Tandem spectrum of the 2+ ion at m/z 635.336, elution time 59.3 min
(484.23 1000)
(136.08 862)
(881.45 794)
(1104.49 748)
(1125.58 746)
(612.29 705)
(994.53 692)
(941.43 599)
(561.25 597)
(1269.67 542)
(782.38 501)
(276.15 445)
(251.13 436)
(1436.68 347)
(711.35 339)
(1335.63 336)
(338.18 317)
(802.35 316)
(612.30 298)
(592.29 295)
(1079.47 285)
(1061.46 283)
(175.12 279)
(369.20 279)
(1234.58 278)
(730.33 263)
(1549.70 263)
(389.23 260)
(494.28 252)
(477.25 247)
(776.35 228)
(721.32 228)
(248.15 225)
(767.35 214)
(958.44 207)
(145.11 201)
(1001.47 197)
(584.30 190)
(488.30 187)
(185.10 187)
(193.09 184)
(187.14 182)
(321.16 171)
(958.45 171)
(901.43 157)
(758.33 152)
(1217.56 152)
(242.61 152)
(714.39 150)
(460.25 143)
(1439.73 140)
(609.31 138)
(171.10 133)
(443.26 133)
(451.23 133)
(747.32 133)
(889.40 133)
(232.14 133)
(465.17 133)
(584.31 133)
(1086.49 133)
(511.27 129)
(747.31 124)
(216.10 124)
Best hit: [+144.1021]-MIVAGASAYSR, 99%
Chemical formula: C52[13C]3H92N15[15N]O16S
Calculated monoisotopic mass: 1268.6669 Da
Intensity explained: 27%
Bonds covered: 5 of 10
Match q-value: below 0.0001
Taxon: Acidithiobacillus ferrooxidans
Matched peaks: 175.12 is y1 | 711.35 is y7 | 782.38 is y8 | 881.45 is y9 | 994.53 is y10 | 276.15 is b1 | 389.23 is b2 | 488.30 is b3 | 248.15 is a1 | 1269.67 is prec | 216.10 is int GAS | 136.08 is Y immonium

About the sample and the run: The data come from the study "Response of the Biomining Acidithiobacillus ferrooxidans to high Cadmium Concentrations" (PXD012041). The sample was taken from Acidithiobacillus ferrooxidans ATCC 53993. Sample details: strain: ATCC 53993; material: cells; itraq mix: control (114), adapted to 100 mM CdSO4 (115), 60 min shock in 75 mM CdSO4 (116). Digestion enzyme: trypsin. The instrument in this experiment was TripleTOF 5600.